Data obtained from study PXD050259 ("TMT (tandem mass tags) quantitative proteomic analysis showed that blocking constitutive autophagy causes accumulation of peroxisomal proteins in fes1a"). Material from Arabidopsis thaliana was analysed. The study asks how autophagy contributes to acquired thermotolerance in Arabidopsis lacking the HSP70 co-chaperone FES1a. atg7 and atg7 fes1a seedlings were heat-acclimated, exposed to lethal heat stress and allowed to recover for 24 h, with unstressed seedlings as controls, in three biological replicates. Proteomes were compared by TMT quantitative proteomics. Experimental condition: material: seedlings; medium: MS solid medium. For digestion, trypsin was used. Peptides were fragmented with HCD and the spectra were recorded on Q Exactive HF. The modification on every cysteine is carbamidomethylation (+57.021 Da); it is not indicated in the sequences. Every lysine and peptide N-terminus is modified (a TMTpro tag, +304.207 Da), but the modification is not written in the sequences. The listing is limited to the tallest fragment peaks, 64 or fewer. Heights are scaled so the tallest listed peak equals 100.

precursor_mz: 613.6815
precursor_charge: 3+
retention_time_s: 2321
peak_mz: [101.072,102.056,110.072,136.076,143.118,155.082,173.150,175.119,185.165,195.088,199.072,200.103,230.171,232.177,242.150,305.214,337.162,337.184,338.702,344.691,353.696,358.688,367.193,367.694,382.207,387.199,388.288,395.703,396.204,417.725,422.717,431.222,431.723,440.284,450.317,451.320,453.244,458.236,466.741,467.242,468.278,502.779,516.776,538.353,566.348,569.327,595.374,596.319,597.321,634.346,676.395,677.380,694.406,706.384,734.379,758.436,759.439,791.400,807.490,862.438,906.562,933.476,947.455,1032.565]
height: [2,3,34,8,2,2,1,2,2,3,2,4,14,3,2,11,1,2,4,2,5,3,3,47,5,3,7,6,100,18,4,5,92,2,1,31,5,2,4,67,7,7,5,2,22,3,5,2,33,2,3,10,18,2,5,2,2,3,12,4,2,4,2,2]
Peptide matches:
* YEHGAAVIQDK | high, 99%
PTMs: only the fixed ones
Chemical formula: C70[13C]14H133N17[15N]4O24
Precursor mass error: +2.4 ppm
Share of listed intensity explained: 83%
Bonds covered: 10 of 10
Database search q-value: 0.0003
Neutral mass: 1838.023 Da
Order taken from the database: none
Marked peaks:
  451.320 y1 +K
  566.348 y2 +D
  694.406 y3 +Q
  807.490 y4 +I
  906.562 y5 +V
  468.278 b1 +Y
  597.321 b2 +E
  734.379 b3 +H
  367.694 b3^2+
  791.400 b4 +G
  396.204 b4^2+
  862.438 b5 +A
  431.723 b5^2+
  933.476 b6 +A
  467.242 b6^2+
  516.776 b7^2+ +V
  676.395 y3-18
  677.380 y3-17
  338.702 y3-18^2+
  358.688 b3-18^2+
  387.199 b4-18^2+
  422.717 b5-18^2+
  458.236 b6-18^2+
  440.284 a1
  569.327 a2
  706.384 a3
  195.088 internal-HG
  200.103 internal-GAA
  242.150 internal-IQ
  337.162 internal-HGAA
  101.072 Q immonium
  102.056 E immonium
  110.072 H immonium
  136.076 Y immonium
  305.214 whole tag